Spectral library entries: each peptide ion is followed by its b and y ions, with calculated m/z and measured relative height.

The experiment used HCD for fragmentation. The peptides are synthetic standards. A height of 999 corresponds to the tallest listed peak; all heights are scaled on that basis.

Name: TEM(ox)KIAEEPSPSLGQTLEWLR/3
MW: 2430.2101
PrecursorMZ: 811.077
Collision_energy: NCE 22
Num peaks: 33
175.119 94 y1
231.098 45 b2
288.203 51 y2
473.261 23 y7 2+
474.282 113 y3
474.721 38 b8 2+
506.228 26 b4
523.247 64 b9 2+
558.314 23 y9 2+
566.763 140 b10 2+
603.325 144 y4
619.312 48 b5
650.356 999 y11 2+
658.806 91 b12 2+
690.349 71 b6
715.348 129 b13 2+
716.409 109 y5
742.399 414 y13 2+
743.858 63 b14 2+
806.920 84 y14 2+
807.888 81 b15 2+
817.457 191 y6
819.392 185 b7
858.411 79 b16 2+
906.960 49 y16 2+
914.953 53 b17 2+
945.515 100 y7
948.434 244 b8
1002.537 427 y8
1101.067 36 y19 2+
1132.519 275 b10
1202.653 44 y10
1299.706 117 y11

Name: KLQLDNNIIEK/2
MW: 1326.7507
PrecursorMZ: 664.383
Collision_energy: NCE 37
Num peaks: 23
147.113 999 y1
242.186 365 b2
276.155 994 y2
299.682 11 b5 2+
356.703 26 b6 2+
370.245 400 b3
389.239 818 y3
413.725 258 b7 2+
470.267 118 b8 2+
483.329 247 b4
502.324 214 y4
598.356 260 b5
616.366 124 y5
712.399 265 b6
730.409 252 y6
826.442 922 b7
845.436 289 y7
939.526 439 b8
958.520 288 y8
1052.610 88 b9
1086.579 198 y9
1181.652 35 b10
1199.663 146 y10

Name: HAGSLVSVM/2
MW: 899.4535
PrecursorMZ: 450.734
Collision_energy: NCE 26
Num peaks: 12
150.058 999 y1
209.103 61 b2
249.127 297 y2
283.158 35 b6 2+
326.674 161 b7 2+
336.159 36 y3
353.157 46 b4
466.241 307 b5
565.309 535 b6
635.343 423 y6
652.341 922 b7
751.410 379 b8

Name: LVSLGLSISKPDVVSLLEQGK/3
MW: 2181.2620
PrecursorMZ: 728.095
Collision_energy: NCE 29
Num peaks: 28
147.113 117 y1
204.134 91 y2
213.160 685 b2
300.192 280 b3
332.193 113 y3
387.721 18 y7 2+
461.235 121 y4
470.297 64 b5
574.320 160 y5
583.381 44 b6
592.830 81 y11 2+
656.877 92 y12 2+
687.404 92 y6
700.393 170 y13 2+
756.935 115 y14 2+
774.436 371 y7
800.451 380 y15 2+
856.993 239 y16 2+
873.504 108 y8
885.504 706 y17 2+
942.046 154 y18 2+
972.572 43 y9
985.562 999 y19 2+
1035.096 84 y20 2+
1184.652 292 y11
1309.773 38 b13
1312.747 44 y12
1399.779 58 y13

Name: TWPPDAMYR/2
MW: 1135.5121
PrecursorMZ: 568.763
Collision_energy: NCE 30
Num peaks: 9
175.119 61 y1
288.134 137 b2
376.673 147 y6 2+
425.200 999 y7 2+
469.223 9 y3
540.260 58 y4
655.287 54 y5
752.340 239 y6
849.392 482 y7

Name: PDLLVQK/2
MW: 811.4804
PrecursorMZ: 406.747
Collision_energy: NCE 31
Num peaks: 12
147.113 448 y1
213.087 999 b2
244.166 11 y4 2+
275.171 562 y2
326.171 884 b3
374.240 523 y3
439.255 630 b4
487.324 361 y4
538.324 171 b5
600.408 590 y5
666.382 23 b6
715.435 989 y6

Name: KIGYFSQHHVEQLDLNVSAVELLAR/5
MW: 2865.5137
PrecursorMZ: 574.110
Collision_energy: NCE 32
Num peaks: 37
175.119 259 y1
180.124 35 y3 2+
236.666 37 y4 2+
242.186 23 b2
246.156 324 y2
299.208 7 b3
301.187 7 y5 2+
350.721 80 y6 2+
359.240 501 y3
442.891 21 b11 3+
462.271 19 b4
472.324 668 y4
481.248 7 b8 2+
485.577 148 b12 3+
523.272 33 b13 3+
549.778 71 b9 2+
561.614 665 b14 3+
599.309 132 b15 3+
599.312 132 b10 2+
601.367 999 y5
609.340 21 b5
637.323 155 b16 3+
663.833 139 b11 2+
670.346 77 b17 3+
696.372 18 b6
699.357 36 b18 3+
700.435 413 y6
727.862 276 b12 2+
771.472 330 y7
784.404 164 b13 2+
841.918 947 b14 2+
858.504 252 y8
898.460 339 b15 2+
955.481 344 b16 2+
961.489 25 b8
1005.016 28 b17 2+
1084.050 20 b19 2+

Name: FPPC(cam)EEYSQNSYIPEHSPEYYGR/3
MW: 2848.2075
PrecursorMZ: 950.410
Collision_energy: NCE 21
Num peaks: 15
245.128 380 b2
617.778 679 y10 2+
674.320 102 y11 2+
784.362 65 y6
871.394 65 y7
920.418 63 y15 2+
963.935 75 y16 2+
1033.433 55 b17 2+
1045.466 57 y17 2+
1109.987 102 y18 2+
1234.549 428 y10
1303.050 999 y21 2+
1347.633 57 y11
1502.589 118 b12
1615.673 86 b13

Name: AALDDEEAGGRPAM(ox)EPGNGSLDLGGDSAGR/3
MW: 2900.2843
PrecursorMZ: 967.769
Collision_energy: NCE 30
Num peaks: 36
143.081 311 b2
175.119 157 y1
232.140 71 y2
256.166 213 b3
371.193 216 b4
390.210 646 y4
486.219 122 b5
562.258 158 y6
619.279 878 y7
686.826 669 y15 2+
732.363 999 y8
744.305 120 b7
815.342 48 b8
824.865 80 y17 2+
847.390 673 y9
908.910 134 y19 2+
960.474 344 y10
971.416 53 b20 2+
986.961 89 y20 2+
1015.471 183 y21 2+
1043.982 773 y22 2+
1047.506 469 y11
1079.501 590 y23 2+
1085.471 489 b22 2+
1085.486 489 b11
1104.528 420 y12
1144.022 420 y24 2+
1208.543 214 y25 2+
1218.571 102 y13
1266.057 328 y26 2+
1275.592 107 y14
1323.570 306 y27 2+
1372.645 438 y15
1400.611 85 b14
1501.688 83 y16
1529.654 167 b15